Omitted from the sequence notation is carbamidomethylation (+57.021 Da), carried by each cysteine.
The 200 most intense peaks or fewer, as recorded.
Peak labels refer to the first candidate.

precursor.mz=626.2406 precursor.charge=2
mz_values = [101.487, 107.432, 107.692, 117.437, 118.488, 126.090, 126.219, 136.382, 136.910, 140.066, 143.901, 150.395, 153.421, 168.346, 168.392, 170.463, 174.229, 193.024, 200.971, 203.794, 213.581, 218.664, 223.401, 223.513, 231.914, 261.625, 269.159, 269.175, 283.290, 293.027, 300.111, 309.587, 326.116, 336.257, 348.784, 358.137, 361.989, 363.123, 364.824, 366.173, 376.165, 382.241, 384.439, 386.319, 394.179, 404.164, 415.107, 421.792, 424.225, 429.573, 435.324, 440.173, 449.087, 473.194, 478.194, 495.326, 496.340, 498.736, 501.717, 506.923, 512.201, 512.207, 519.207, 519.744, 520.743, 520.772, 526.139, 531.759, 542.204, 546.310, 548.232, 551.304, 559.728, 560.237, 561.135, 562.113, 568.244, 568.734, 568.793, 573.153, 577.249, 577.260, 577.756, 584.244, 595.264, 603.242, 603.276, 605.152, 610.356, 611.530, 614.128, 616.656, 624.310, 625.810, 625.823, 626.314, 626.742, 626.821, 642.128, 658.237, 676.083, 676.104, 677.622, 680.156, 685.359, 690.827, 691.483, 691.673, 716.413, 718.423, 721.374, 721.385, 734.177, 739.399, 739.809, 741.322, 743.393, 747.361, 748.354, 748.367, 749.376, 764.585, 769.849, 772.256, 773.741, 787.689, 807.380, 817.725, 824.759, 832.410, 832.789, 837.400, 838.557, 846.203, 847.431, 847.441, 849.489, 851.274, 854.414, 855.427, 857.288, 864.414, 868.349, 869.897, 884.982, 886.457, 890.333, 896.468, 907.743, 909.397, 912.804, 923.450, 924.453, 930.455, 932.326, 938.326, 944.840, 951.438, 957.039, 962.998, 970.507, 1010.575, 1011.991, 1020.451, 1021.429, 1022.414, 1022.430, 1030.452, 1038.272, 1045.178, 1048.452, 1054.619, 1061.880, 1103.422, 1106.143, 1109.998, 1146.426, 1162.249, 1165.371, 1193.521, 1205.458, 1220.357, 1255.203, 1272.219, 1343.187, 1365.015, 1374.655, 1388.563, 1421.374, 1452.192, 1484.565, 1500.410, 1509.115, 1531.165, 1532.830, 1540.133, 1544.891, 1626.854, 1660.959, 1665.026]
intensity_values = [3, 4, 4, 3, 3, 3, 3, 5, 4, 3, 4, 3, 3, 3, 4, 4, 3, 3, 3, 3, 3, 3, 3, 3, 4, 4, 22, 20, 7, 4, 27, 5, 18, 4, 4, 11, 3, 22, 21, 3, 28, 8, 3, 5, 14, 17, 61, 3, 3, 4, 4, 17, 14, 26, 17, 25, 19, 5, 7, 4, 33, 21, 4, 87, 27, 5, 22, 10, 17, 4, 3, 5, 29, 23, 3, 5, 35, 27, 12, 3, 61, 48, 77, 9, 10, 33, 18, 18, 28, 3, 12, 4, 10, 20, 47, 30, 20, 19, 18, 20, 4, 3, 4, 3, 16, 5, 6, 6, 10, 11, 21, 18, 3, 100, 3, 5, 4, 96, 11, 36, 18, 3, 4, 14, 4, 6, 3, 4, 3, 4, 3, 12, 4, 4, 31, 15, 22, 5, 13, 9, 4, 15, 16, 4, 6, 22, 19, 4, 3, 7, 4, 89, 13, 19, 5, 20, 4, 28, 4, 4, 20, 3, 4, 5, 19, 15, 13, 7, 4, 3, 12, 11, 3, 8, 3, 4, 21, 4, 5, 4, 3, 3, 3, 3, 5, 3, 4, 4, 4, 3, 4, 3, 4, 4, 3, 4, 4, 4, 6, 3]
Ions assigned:
269.16  y2 +HI
382.24  y3 +L
495.33  y4 +L
610.36  y5 +D
739.40  y6 +E
854.41  y7 +D
1021.43  y8 +S(+79.97)
568.73  y9(2+) +D
642.13  b5
721.39  y6-H2O
923.45  y8-H3PO4
519.74  y9-H3PO4(2+)
559.73  y9-H2O(2+)
415.11  b4-H3PO4
772.26  b7-H3PO4
1022.41  b9-H3PO4
577.25  parent-H3PO4(2+)
577.76  parent-H3PO4(2+) iso1
924.45  y8-H3PO4 iso1
1022.43  y8 iso1
Sequences that fit:
1. DDS(+79.97)DEDLLHI (99%)
Chemical formula: C48H75N12O25P
Error: -3.0 ppm
Bond coverage: 8 of 9
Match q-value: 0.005
Stretches of unproven order: H9-I10

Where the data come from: Sampled organism(s): Homo sapiens. Sample details: strain: HEK293T; material: cell lysate; extract: TiO2 phosphopeptide enrichment; genotype: GFP only (control). The digesting enzyme was trypsin.